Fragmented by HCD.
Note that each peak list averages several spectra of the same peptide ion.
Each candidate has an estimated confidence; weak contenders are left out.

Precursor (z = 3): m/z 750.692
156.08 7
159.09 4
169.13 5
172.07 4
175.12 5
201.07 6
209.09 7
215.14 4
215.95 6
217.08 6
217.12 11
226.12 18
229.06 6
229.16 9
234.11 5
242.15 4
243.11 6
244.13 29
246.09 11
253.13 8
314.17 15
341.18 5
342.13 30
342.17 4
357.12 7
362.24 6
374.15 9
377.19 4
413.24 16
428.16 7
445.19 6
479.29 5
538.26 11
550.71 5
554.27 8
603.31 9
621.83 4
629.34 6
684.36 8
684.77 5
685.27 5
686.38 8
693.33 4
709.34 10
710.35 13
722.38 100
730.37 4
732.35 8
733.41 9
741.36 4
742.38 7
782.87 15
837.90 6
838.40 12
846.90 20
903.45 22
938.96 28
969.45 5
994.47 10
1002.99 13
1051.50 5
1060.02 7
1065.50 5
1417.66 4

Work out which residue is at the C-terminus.
Lysine (K).

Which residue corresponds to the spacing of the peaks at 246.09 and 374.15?
A residue mass of 128.06, that of glutamine (Q), matches the observed gap of 128.06.

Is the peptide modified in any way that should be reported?
No, none.

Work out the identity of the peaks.
938.96 y15²⁺; 903.45 y14²⁺; 846.90 y13²⁺; 782.87 y12²⁺; 1002.99 y16²⁺; 838.40 y13-NH3²⁺; 246.09 b2; 709.34 y11²⁺; 994.47 y16-NH3²⁺; 374.15 b3; 428.16 b4-NH3; 1060.02 y17²⁺; 357.12 b3-NH3; 445.19 b4; 362.24 y3; 837.90 y13-H2O²⁺; 229.06 b2-NH3; 1051.50 y17-NH3²⁺; 1417.66 y11; 159.09 imm W

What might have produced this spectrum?
MNQAIQFPDREEWNESKK, high